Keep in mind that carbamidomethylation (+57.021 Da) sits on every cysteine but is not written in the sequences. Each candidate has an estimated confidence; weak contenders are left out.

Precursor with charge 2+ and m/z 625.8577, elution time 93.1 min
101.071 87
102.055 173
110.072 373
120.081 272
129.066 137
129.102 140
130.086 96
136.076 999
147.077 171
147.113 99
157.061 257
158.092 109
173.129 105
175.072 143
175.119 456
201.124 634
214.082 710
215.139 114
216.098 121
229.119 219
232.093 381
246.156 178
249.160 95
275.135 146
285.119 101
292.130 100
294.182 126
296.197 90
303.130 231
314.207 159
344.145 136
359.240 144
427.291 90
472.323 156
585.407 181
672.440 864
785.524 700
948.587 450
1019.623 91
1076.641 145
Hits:
1. SSGAYLSLLIAR (99%)
PTMs: none | Chemical formula: C56H95N15O17 | Monoisotopic mass: 1249.7030 Da | Error: -1.7 ppm | Precursor neutral mass: 1249.701 Da
Matched peaks:
- internal GA-CO, 101.071
- internal GA, 129.066
- immonium Y, 136.076
- a2, 147.077
- b2-H2O, 157.061
- y1-NH3, 158.092
- internal LS-CO, 173.129
- b2, 175.072
- y1, 175.119
- internal LS, 201.124
- b3-H2O, 214.082
- internal SGA, 216.098
- b3, 232.093
- y2, 246.156
- a4, 275.135
- b4-H2O, 285.119
- internal GAY, 292.130
- internal LSL-H2O, 296.197
- b4, 303.130
- internal LSL, 314.207
- y3, 359.240
- internal LSLL, 427.291
- y4, 472.323
- y5, 585.407
- y6, 672.440
- y7, 785.524
- y8, 948.587
- y9, 1019.623
- y10, 1076.641

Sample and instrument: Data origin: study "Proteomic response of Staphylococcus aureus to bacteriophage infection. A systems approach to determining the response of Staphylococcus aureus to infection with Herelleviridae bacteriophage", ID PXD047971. Organism(s): Staphylococcus aureus. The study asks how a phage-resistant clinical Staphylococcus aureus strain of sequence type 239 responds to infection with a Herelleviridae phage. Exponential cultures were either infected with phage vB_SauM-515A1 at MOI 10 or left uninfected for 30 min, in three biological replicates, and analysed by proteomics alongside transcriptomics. The sample: strain: SA191REV (sequence type 239); material: cells; medium: LB. enzyme=trypsin. The mass spectrometer used for acquisition was Q Exactive HF.